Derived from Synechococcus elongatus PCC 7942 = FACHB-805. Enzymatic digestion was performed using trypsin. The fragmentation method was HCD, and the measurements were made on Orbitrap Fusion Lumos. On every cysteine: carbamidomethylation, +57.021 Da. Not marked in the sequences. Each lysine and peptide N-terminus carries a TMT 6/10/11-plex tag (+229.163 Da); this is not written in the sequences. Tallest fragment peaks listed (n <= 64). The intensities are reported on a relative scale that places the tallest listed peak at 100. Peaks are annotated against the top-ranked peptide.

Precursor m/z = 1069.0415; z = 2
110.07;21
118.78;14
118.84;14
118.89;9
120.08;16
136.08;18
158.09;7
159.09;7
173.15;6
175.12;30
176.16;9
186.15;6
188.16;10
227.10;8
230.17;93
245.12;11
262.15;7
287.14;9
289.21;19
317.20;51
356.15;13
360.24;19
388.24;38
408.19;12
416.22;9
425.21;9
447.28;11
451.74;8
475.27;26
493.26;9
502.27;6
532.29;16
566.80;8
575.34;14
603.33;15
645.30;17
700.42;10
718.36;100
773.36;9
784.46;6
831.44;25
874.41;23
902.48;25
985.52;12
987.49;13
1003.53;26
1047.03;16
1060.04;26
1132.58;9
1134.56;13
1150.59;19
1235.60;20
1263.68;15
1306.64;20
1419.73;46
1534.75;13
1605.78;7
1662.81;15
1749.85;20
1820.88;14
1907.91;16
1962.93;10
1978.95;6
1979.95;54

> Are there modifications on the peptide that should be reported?
No, none to report.

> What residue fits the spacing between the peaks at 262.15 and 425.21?
Observed 163.06, residue mass 163.06, matched to tyrosine (Y).

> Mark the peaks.
y_1 +R = 175.12, y_2 +S = 262.15, y_3 +Y = 425.21, y_5 +GY = 645.30, y_6 +Q = 773.36, y_7 +T = 874.41, y_8 +I = 987.49, y_9 +F = 1134.56, y_10 +T = 1235.60, y_11 +A = 1306.64, y_12 +L = 1419.73, y_13 +D = 1534.75, y_14 +A = 1605.78, y_15 +G = 1662.81, y_16 +S = 1749.85, y_17 +A = 1820.88, b_1 +S = 317.20, b_2 +A = 388.24, b_3 +S = 475.27, b_4 +G = 532.29, b_5 +A = 603.33, b_6 +D = 718.36, b_7 +L = 831.44, b_8 +A = 902.48, b_9 +T = 1003.53, b_10 +F = 1150.59, b_11 +I = 1263.68, y_1-NH3 = 158.09, y_2-NH3 = 245.12, y_3-NH3 = 408.19, b_9-H2O = 985.52, b_10-H2O = 1132.58, a_1 = 289.21, a_2 = 360.24, a_3 = 447.28, a_5 = 575.34, precursor-H2O++ = 1060.04, internal TQG = 287.14, Imm-F = 120.08, Imm-Y = 136.08, cleaved tag = 230.17

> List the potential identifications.
SASGADLATFITQGYYSR
ID confidence: 0.99

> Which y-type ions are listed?
y1, y2, y3, y5, y6, y7, y8, y9, y10, y11, y12, y13, y14, y15, y16 and y17.

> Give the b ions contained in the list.
b1, b2, b3, b4, b5, b6, b7, b8, b9, b10 and b11.